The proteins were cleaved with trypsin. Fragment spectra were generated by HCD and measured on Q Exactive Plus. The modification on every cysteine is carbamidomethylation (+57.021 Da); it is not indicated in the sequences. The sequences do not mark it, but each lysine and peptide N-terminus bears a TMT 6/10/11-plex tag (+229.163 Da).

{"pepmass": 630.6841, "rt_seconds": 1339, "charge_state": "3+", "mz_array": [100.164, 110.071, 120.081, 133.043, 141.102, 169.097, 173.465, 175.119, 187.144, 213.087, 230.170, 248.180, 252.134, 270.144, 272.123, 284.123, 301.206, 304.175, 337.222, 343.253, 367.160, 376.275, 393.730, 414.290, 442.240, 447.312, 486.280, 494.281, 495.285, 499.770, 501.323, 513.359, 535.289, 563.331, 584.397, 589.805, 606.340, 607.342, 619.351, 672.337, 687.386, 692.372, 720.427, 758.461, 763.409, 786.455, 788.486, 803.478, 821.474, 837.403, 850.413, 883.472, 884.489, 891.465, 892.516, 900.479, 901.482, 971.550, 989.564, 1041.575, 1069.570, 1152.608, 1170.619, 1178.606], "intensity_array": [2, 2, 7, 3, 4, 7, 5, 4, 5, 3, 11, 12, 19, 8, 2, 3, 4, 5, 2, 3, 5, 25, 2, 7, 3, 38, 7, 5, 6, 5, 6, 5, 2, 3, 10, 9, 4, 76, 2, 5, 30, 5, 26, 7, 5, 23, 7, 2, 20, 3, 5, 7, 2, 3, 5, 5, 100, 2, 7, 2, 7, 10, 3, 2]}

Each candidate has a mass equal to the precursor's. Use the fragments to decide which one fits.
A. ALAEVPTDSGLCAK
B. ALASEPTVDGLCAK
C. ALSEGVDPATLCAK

C - ALSEGVDPATLCAK.

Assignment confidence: 99%
What each peak is:
901.482 → b7
607.342 → y3
447.312 → y2
687.386 → b5
720.427 → y4
376.275 → y1
786.455 → b6
821.474 → y5
252.134 → PAT-18 internal
230.170 → cleaved tag
1152.608 → b10-18
270.144 → PAT internal
169.097 → PA internal
758.461 → a6
1069.570 → b9
883.472 → b7-18
414.290 → b2
486.280 → y7-18^2
989.564 → y7
501.323 → b3
495.285 → y7^2
304.175 → y3^2
892.516 → y6
141.102 → PA-28 internal
301.206 → b1
133.043 → immonium C(cam)
284.123 → DPA internal
213.087 → DP internal
1170.619 → b10
971.550 → y7-18
272.123 → GVD internal
1041.575 → a9